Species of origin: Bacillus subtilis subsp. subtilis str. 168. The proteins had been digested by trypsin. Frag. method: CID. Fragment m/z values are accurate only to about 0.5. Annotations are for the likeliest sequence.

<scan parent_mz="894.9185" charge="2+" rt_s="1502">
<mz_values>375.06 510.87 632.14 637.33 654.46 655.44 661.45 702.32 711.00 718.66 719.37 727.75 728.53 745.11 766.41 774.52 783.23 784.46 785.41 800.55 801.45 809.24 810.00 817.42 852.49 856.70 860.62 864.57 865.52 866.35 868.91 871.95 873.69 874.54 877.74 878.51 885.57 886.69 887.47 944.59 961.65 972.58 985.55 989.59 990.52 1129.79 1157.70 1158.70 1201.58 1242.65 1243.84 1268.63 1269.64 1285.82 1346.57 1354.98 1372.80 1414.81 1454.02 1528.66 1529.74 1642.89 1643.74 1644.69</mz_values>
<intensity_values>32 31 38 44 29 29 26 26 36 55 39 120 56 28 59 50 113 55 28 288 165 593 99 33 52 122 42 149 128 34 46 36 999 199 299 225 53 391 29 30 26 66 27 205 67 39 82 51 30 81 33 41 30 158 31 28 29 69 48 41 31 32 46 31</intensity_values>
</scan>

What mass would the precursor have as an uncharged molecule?
1787.822 Da, where the mass equals 2 times (m/z − 1.00728).

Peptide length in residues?
15 residues.

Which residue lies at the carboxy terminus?
Lysine, symbol K.

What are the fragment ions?
800.55: y7; 727.75: y13^2; 809.24: y14^2; 774.52: b6; 989.59: b8; 1157.70: b10; 1285.82: b11; 1414.81: b12; 1642.89: b14; 885.57: b7-17; 972.58: b8-17; 1268.63: b11-17; 961.65: a8; 801.45: y7 13C; 990.52: b8 13C; 1158.70: b10 13C; 1269.64: b11-17 13C

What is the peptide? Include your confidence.
[Carbamyl]-EYPRANQSPAQENNK (0.85)